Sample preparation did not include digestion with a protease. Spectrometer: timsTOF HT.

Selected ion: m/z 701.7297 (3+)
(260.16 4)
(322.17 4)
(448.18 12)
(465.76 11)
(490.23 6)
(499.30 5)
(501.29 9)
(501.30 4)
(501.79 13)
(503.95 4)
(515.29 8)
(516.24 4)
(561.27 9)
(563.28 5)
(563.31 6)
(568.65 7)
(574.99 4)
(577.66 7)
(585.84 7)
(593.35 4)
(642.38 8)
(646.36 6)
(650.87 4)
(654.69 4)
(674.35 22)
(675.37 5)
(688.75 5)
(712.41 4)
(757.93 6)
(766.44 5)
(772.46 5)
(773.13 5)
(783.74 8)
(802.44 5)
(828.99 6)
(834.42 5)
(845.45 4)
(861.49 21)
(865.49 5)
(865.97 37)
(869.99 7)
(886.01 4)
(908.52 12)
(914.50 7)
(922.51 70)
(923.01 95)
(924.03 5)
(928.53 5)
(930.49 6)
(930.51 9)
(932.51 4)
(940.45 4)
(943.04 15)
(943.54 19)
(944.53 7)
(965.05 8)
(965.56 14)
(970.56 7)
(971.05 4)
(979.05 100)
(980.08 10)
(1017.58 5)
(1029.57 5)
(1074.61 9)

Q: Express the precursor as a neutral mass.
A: Mass (neutral) 2102.167 Da, computed as (m/z − 1.00728) × 3.

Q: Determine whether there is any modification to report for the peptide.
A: No modification to report.

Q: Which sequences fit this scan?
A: AFNDLLKQVGGVGRFQLIQ
Estimated confidence: firm, 99%
Alternative assignments: nothing close

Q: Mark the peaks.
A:
* 260.16 = y2
* 501.30 = y4
* 861.49 = y7
* 1017.58 = y9
* 1074.61 = y10
* 886.01 = y16^2
* 943.04 = y17^2
* 448.18 = b4
* 561.27 = b5
* 674.35 = b6
* 802.44 = b7
* 930.51 = b8
* 465.76 = b8^2
* 1029.57 = b9
* 515.29 = b9^2
* 865.97 = b16^2
* 922.51 = b17^2
* 979.05 = b18^2
* 943.54 = y8-NH3
* 563.31 = b11-H2O^2
* 646.36 = a6
* 490.23 = int. FNDL
* 923.01 = b17^2 isotope

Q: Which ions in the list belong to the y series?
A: y2, y4, y7, y9, y10, y16 and y17.

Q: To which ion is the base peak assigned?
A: At m/z 979.05 the ion is b18^2, which denotes the first 18 residues (AFNDLLKQVGGVGRFQLI), charge 2+.

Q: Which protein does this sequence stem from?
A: Solute carrier family 22 member 6 (Slc22a6, Q8VC69), residues 2 to 20.

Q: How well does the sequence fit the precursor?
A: The theoretical value, m/z 701.7285, yields a relative error of +1.7 ppm.